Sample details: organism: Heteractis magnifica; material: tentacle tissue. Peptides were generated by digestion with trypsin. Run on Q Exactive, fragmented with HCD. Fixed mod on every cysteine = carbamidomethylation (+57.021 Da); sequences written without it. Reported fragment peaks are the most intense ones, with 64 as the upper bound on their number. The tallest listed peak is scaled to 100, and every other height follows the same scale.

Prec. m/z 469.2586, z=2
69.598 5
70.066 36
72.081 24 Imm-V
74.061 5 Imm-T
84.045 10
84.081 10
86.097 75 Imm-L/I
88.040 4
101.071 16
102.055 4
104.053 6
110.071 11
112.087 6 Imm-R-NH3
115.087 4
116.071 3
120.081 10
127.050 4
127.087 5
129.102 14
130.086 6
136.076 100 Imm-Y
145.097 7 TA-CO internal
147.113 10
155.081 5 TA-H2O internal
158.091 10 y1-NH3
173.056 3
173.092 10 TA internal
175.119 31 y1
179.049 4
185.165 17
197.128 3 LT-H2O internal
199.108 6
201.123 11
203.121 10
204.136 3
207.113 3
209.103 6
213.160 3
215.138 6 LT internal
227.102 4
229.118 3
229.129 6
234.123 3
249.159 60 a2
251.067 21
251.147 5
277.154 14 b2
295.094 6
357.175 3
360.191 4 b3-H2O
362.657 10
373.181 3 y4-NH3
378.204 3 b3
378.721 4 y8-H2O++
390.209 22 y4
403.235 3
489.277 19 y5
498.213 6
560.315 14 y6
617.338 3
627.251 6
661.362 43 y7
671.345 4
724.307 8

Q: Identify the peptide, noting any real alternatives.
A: YLTAVGTGR
Probability correct: 98%

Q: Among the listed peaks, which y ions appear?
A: y1, y4, y5, y6 and y7.